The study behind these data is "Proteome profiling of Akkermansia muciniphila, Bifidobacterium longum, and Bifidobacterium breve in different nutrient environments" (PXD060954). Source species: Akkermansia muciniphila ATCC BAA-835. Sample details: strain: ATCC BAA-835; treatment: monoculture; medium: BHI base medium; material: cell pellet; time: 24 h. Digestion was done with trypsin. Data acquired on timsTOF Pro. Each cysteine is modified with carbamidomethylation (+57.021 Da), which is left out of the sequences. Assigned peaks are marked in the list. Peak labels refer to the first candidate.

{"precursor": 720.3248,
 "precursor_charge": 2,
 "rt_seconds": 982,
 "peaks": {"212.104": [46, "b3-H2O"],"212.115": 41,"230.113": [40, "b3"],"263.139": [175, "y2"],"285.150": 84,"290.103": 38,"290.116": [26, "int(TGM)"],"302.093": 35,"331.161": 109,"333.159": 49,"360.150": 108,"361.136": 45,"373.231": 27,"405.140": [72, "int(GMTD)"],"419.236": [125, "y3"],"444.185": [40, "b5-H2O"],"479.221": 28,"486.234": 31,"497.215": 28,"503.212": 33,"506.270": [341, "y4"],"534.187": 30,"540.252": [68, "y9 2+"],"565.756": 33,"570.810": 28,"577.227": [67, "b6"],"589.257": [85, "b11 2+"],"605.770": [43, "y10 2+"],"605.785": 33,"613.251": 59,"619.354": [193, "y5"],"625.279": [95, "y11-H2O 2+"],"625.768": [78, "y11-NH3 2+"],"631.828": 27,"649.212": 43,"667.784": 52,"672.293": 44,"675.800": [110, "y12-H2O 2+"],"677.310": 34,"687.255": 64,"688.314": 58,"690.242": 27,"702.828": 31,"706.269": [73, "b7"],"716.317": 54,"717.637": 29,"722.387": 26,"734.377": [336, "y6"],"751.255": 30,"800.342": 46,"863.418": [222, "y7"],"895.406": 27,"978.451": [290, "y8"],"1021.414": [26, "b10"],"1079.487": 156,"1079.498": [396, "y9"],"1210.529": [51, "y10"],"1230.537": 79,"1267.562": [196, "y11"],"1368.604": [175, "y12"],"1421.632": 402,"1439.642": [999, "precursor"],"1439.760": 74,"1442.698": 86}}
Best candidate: ATGMTDEDLSRPF
Conf.: 99%
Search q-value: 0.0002
Cleavage: one end was not made by the enzyme
Residues whose order the peaks leave open: P12-F13